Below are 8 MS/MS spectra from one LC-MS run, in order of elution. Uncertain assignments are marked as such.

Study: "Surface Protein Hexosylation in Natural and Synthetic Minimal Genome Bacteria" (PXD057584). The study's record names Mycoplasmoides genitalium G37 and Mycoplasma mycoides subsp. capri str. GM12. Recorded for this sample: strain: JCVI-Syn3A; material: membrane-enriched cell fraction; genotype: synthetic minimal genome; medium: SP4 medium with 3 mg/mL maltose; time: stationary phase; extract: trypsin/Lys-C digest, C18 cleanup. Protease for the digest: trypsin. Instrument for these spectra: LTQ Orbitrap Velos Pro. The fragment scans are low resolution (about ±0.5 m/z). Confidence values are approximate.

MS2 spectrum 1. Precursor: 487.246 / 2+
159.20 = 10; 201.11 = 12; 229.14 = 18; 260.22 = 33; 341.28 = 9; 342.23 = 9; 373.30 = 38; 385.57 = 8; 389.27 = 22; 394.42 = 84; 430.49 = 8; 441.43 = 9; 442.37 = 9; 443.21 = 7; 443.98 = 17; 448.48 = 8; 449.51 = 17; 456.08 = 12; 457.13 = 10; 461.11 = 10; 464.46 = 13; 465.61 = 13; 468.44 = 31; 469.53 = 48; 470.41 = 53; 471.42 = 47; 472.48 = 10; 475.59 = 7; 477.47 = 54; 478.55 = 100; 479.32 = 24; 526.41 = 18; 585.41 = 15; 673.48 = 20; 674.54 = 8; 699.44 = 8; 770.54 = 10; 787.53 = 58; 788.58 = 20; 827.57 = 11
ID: SVNFHNQK, 99%
Molecular formula: C42H64N14O13
Matched intensity: 44%
Bond coverage: 7 of 7
Precursor neutral mass: 972.477 Da
Peptide ends: one end was not made by the enzyme
Peak assignments: 159.20: a2+; 389.27: y3+; 394.42: y6++; 430.49: b4-H2O+; 443.98: y7++; 448.48: b4+; 478.55: precursor-H2O++; 526.41: y4+; 585.41: b5+; 673.48: y5+; 674.54: y5+ isotope; 699.44: b6+; 787.53: y6+; 788.58: y6+ isotope; 827.57: b7+

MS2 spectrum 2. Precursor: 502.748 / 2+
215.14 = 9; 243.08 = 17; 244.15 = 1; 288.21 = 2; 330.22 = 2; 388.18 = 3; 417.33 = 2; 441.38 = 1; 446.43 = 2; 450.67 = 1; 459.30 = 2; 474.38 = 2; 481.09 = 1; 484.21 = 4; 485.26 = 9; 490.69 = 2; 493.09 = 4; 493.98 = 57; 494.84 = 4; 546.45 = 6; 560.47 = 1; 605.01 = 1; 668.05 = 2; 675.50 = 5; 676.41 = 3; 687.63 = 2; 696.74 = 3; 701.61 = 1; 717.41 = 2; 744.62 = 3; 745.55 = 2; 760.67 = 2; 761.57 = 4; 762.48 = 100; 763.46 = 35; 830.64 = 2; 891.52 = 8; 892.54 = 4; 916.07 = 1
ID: IESEEELR, 99%
Molecular formula: C41H69N11O18
Matched intensity: 81%
Bond coverage: 6 of 7
Precursor neutral mass: 1003.481 Da
Peptide ends: one end was not made by the enzyme
Peak assignments: 215.14: a2+; 243.08: b2+; 288.21: y2+; 417.33: y3+; 459.30: b4+; 493.98: precursor-H2O++; 546.45: y4+; 675.50: y5+; 676.41: y5+ isotope; 717.41: b6+; 762.48: y6+; 763.46: y6+ isotope; 891.52: y7+; 892.54: y7+ isotope

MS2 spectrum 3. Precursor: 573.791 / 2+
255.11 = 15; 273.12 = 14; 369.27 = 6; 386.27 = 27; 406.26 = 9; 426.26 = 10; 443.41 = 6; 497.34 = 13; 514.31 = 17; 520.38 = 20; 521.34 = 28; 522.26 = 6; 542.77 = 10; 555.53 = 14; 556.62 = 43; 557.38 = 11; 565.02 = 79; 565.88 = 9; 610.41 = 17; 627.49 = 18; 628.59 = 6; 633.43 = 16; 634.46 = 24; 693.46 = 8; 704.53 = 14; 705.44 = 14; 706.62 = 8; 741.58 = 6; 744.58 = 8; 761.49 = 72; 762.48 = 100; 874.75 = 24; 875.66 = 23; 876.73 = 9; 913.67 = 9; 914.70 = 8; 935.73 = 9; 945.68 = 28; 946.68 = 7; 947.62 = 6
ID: [Carbamidomethyl]-GSALGALNGDSK, 60%
Precursor neutral mass: 1145.567 Da
Peak assignments: 255.11: b3-H2O+; 273.12: b3+; 369.27: b4-NH3+; 386.27: b4+; 406.26: y4+; 443.41: b5+; 514.31: b6+; 520.38: y5+; 565.02: precursor-H2O++; 627.49: b7+; 628.59: b7+ isotope; 633.43: y6+; 704.53: y7+; 741.58: b8+; 744.58: y8-NH3+; 761.49: y8+; 874.75: y9+; 913.67: b10+; 945.68: y10+; 946.68: y10+ isotope

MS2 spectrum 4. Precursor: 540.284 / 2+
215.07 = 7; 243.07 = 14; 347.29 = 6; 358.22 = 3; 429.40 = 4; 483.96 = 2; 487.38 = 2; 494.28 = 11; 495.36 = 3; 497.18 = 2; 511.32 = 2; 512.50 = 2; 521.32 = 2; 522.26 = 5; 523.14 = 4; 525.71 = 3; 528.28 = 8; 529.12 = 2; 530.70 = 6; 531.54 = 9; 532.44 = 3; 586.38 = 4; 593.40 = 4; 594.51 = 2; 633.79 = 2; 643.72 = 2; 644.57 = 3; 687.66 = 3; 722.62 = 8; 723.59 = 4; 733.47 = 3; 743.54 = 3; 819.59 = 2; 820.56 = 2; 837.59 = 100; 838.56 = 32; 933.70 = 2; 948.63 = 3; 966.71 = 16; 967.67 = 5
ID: IEDEVFSIK, 99%
Molecular formula: C49H78N10O17
Matched intensity: 79%
Bond coverage: 7 of 8
Precursor neutral mass: 1078.553 Da
Peptide ends: one end was not made by the enzyme
Peak assignments: 215.07: a2+; 243.07: b2+; 347.29: y3+; 358.22: b3+; 487.38: b4+; 494.28: y4+; 495.36: y4+ isotope; 531.54: precursor-H2O++; 586.38: b5+; 593.40: y5+; 722.62: y6+; 723.59: y6+ isotope; 733.47: b6+; 819.59: y7-H2O+; 837.59: y7+; 838.56: y7+ isotope; 933.70: b8+; 948.63: y8-H2O+; 966.71: y8+; 967.67: y8+ isotope

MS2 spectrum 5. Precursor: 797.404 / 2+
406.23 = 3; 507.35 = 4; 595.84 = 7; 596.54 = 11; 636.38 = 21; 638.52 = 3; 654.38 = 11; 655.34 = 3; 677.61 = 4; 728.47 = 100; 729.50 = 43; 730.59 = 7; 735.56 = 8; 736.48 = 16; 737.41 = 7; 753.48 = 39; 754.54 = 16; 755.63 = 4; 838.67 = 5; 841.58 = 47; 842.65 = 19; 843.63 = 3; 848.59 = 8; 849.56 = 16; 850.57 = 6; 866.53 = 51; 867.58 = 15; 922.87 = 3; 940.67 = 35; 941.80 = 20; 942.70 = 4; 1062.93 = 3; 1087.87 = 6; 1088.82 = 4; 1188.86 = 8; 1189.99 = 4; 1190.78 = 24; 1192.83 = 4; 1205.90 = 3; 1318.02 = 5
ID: [Carbamidomethyl]-GYQTFVIPNDIGGR, 35%
Precursor neutral mass: 1592.793 Da
Peak assignments: 406.23: b3+; 507.35: b4+; 636.38: b5-H2O+; 654.38: b5+; 655.34: b5+ isotope; 728.47: y7+; 729.50: y7+ isotope; 735.56: b6-H2O+; 736.48: b6-NH3+; 737.41: b6-NH3+ isotope; 753.48: b6+; 754.54: b6+ isotope; 841.58: y8+; 842.65: y8+ isotope; 848.59: b7-H2O+; 849.56: b7-NH3+; 850.57: b7-NH3+ isotope; 866.53: b7+; 867.58: b7+ isotope; 940.67: y9+; 941.80: y9+ isotope; 1188.86: y11+; 1189.99: y11+ isotope; 1192.83: b10+

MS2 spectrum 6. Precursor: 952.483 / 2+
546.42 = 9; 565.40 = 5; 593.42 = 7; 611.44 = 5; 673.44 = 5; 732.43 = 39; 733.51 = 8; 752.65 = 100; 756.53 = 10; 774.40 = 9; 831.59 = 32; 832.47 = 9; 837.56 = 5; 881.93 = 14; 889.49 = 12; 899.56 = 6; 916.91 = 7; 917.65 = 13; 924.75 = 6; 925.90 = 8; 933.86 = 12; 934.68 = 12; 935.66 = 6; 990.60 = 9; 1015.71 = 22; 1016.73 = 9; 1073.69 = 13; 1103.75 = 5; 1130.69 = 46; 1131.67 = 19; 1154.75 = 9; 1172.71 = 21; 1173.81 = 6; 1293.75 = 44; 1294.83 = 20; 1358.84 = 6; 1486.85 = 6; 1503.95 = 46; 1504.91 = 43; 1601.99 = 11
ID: ETGLPIYN[Deamidated]AIVWQDQR, 99%
Molecular formula: C86H130N22O27
Matched intensity: 83%
Bond coverage: 9 of 15
Precursor neutral mass: 1902.951 Da
Peak assignments: 546.42: y4+; 593.42: b6-H2O+; 611.44: b6+; 732.43: y5+; 733.51: y5+ isotope; 752.65: y12++; 756.53: b7-H2O+; 774.40: b7+; 831.59: y6+; 832.47: y6+ isotope; 837.56: y14++; 889.49: b8+; 1015.71: y8+; 1016.73: y8+ isotope; 1073.69: b10+; 1130.69: y9+; 1131.67: y9+ isotope; 1154.75: b11-H2O+; 1172.71: b11+; 1173.81: b11+ isotope; 1293.75: y10+; 1294.83: y10+ isotope; 1358.84: b12+; 1503.95: y12+; 1504.91: y12+ isotope; 1601.99: b14+

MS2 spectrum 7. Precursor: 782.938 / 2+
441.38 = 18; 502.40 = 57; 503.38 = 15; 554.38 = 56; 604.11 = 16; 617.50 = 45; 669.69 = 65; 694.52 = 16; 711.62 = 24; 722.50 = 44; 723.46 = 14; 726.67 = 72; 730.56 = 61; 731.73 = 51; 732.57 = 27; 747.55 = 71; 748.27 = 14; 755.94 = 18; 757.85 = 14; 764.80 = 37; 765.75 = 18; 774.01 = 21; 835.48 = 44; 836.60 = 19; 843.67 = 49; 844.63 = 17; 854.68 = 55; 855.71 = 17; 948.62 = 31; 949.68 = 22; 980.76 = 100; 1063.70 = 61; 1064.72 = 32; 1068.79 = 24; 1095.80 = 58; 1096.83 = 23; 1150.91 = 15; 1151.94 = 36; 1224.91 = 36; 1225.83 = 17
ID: INIEDHLIDTILR, 99%
Molecular formula: C69H117N19O22
Matched intensity: 65%
Bond coverage: 9 of 12
Precursor neutral mass: 1563.861 Da
Peptide ends: one end was not made by the enzyme
Peak assignments: 502.40: y4+; 503.38: y4+ isotope; 604.11: y10-H2O++; 617.50: y5+; 669.69: y11++; 694.52: a6+; 722.50: b6+; 723.46: b6+ isotope; 726.67: y12++; 730.56: y6+; 774.01: precursor-H2O++; 835.48: b7+; 836.60: b7+ isotope; 843.67: y7+; 844.63: y7+ isotope; 948.62: b8+; 949.68: b8+ isotope; 980.76: y8+; 1063.70: b9+; 1064.72: b9+ isotope; 1095.80: y9+; 1096.83: y9+ isotope; 1224.91: y10+; 1225.83: y10+ isotope

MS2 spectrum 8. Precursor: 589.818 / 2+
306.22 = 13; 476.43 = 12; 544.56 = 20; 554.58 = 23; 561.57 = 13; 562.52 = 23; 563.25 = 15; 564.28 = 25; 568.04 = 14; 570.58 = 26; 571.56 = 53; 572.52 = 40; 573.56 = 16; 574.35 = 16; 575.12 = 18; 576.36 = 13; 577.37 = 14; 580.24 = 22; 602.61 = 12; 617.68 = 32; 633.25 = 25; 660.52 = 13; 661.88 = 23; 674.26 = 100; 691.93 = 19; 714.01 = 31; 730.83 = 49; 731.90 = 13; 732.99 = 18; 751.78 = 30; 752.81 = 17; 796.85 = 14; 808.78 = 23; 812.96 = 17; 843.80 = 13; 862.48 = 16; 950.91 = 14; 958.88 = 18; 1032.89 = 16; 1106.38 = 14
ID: GYDLLEN[Deamidated]IIK, 90%
Molecular formula: C54H87N11O18
Matched intensity: 22%
Bond coverage: 6 of 9
Precursor neutral mass: 1177.621 Da
Peak assignments: 544.56: b5-H2O+; 561.57: y9++; 562.52: b5+; 617.68: y5+; 730.83: y6+; 731.90: y6+ isotope; 843.80: y7+; 958.88: y8+; 1032.89: b9+